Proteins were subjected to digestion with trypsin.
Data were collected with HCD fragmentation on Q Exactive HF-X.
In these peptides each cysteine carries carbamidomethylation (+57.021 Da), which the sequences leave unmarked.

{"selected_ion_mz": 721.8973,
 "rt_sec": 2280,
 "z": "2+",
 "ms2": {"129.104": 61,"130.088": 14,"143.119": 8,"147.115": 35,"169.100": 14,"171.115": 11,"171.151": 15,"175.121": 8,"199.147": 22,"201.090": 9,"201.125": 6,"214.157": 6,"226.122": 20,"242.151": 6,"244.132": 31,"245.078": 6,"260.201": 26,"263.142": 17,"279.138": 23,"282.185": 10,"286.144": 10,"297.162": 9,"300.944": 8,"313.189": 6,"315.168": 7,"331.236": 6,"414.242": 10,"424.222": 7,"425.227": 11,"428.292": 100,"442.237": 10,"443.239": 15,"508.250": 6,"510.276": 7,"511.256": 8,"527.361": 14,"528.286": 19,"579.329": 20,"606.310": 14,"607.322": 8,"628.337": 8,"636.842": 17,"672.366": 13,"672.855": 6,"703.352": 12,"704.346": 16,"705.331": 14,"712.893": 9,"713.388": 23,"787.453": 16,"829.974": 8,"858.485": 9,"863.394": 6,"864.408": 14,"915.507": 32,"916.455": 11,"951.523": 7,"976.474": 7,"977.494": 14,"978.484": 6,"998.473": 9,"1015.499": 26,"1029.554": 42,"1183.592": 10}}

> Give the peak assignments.
147.115 → y1
260.201 → y2
331.236 → y3
428.292 → y4
527.361 → y5
787.453 → y7
858.485 → y8
915.507 → y9
1029.554 → y10
579.329 → y11²⁺
636.842 → y12²⁺
672.366 → y13²⁺
171.115 → b2
286.144 → b3
414.242 → b4
528.286 → b5
1015.499 → b10
508.250 → b10²⁺
1183.592 → b12
129.104 → y1-H2O
130.088 → y1-NH3
628.337 → y12-NH3²⁺
510.276 → b5-H2O
511.256 → b5-NH3
998.473 → b10-NH3
143.119 → a2
712.893 → precursor-H2O²⁺
713.388 → precursor-NH3²⁺
169.100 → PA internal
244.132 → DK internal
282.185 → PAI internal
315.168 → ADK internal

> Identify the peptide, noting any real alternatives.
VADKNGAMEVPAIK (prob. 99%)

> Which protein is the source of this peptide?
Phosphoglucosamine mutase (glmM, A0A2R7ZWE5, Carnobacterium divergens), residues 381 to 394.

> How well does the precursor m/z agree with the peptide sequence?
Using the theoretical m/z of 721.8872, one obtains an error of +14.0 ppm.

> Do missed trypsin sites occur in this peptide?
1 found, after K4.

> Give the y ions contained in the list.
y1, y2, y3, y4, y5, y7, y8, y9, y10, y11, y12 and y13.